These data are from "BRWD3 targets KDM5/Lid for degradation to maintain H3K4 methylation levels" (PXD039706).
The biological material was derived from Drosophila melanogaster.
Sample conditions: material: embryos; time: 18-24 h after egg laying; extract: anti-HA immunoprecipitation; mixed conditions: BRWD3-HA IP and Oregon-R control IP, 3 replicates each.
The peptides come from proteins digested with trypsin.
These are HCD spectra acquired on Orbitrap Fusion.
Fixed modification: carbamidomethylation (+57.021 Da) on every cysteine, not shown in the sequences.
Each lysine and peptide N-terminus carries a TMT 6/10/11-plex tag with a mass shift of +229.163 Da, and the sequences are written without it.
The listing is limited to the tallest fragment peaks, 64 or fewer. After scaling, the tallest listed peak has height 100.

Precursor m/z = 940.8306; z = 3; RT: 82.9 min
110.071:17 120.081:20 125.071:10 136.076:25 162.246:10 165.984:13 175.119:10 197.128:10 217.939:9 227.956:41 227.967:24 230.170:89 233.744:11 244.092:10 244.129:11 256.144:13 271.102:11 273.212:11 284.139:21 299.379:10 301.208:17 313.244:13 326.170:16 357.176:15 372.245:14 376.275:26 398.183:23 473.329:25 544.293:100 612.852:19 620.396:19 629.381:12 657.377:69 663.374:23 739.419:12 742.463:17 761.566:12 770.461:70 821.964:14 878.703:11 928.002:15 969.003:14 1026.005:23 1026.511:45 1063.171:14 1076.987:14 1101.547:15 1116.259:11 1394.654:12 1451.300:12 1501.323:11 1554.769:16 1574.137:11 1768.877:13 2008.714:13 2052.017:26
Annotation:
immonium F 120.081
immonium Y 136.076
whole tag 230.170
internal AGD 244.092
a1 273.212
b1 301.208
internal AGDL 357.176
b2 372.245
y1 376.275
internal PWN 398.183
y2 473.329
b4 544.293
y3 620.396
a5 629.381
b5 657.377
a6 742.463
b6 770.461
y15^2+ 1026.005
y15^2+ M+1 1026.511
y11 1554.769
Candidate: AAGDLIPWNVAEQYGDRDFPK (confidence 0.90)
Elemental formula: C123[13C]8H196N30[15N]2O37; Monoisotopic mass: 2819.4648 Da; Precursor error: +1.8 ppm; Explained intensity: 55%; Cleavages seen: 9 of 20; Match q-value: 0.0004; Organism: Drosophila melanogaster; Observed mass: 2819.470 Da